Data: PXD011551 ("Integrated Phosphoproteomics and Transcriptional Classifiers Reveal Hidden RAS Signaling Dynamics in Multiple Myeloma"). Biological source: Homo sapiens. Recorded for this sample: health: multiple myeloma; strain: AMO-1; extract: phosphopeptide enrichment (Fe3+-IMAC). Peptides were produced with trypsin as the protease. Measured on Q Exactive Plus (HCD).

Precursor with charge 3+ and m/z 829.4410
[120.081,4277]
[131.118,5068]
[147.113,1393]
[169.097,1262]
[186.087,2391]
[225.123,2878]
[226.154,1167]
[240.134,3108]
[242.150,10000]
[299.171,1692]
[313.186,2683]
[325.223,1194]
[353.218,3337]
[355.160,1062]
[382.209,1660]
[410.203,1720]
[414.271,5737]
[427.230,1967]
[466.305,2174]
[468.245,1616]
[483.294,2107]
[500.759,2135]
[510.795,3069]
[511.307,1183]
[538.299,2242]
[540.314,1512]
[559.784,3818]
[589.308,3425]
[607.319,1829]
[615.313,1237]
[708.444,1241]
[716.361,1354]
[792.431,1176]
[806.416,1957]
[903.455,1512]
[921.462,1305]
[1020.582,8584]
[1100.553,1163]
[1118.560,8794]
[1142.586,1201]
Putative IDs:
* LQANLTFDPAALLPGASPKS(ph)PGLK | 90%
Elemental formula: C110H181N28O35P; Theoretical neutral mass: 2485.2982 Da; Mass error: +1.2 ppm; Matched intensity: 81%; Cleavages seen: 10 of 23; Protein match: CapZ-interacting protein (RCSD1, Q6JBY9); Residues: 89-112; Measured neutral mass: 2485.301 Da
Fragment ions:
- 242.150: b2
- 1118.560: y11
- 1020.582: y11-H3PO4
- 414.271: y4
- 120.081: imm. F
- 559.784: y11^2
- 353.218: PAAL internal
- 240.134: PAA internal
- 510.795: y11-H3PO4^2
- 225.123: b2-NH3
- 313.186: b3
- 186.087: AN internal
- 538.299: PGASPK internal
- 466.305: PAALL internal
- 483.294: y5-H3PO4
- 427.230: b4
- 806.416: y7
- 607.319: y12-H2O^2
- 410.203: b4-NH3
- 299.171: ANL internal
- 540.314: b5
- 903.455: b8
- 147.113: y1
- 169.097: PA internal
- 708.444: y7-H3PO4
- 1142.586: b11
- 792.431: y16^2
- 226.154: PK internal
- 1100.553: y11-H2O
- 355.160: DPAA internal